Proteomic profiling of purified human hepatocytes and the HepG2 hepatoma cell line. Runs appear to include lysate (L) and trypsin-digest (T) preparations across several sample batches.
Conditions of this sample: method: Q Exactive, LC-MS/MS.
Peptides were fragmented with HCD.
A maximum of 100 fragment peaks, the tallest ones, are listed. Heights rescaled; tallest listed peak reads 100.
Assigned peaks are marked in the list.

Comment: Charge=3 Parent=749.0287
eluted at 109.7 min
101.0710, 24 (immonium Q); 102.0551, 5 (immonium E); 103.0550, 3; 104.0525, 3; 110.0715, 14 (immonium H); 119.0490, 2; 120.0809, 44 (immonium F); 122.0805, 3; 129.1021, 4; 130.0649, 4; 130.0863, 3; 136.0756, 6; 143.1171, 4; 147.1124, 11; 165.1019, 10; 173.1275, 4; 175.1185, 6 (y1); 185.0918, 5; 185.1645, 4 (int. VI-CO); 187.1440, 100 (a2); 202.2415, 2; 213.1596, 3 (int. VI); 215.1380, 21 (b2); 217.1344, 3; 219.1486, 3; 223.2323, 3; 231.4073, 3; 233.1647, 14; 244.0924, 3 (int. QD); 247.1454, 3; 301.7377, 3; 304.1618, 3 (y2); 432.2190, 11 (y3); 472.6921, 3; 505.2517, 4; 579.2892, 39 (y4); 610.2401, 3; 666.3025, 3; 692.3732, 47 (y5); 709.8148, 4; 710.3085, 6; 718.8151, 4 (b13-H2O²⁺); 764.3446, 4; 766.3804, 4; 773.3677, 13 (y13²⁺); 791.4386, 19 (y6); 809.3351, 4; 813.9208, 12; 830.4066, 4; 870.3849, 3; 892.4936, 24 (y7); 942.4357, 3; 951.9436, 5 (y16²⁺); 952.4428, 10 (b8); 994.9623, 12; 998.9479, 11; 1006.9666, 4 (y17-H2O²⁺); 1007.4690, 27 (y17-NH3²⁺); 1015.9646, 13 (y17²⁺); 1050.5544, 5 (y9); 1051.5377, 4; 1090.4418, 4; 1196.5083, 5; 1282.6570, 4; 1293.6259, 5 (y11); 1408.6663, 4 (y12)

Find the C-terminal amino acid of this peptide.
Arginine, written R.

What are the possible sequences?
TLQDEIHDDQGTTVIFQER [very strong]

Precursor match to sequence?
Error in ppm: -0.7 (calculated m/z 749.0292).

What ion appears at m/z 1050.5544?
m/z 1050.5544 corresponds to y9, i.e. the last 9 residues (GTTVIFQER), charge 1+.

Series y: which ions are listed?
y1, y2, y3, y4, y5, y6, y7, y9, y11, y12, y13, y16 and y17.

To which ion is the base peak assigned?
The signal at m/z 187.1440 is annotated a2: the first 2 residues (TL), charge 1+, minus CO.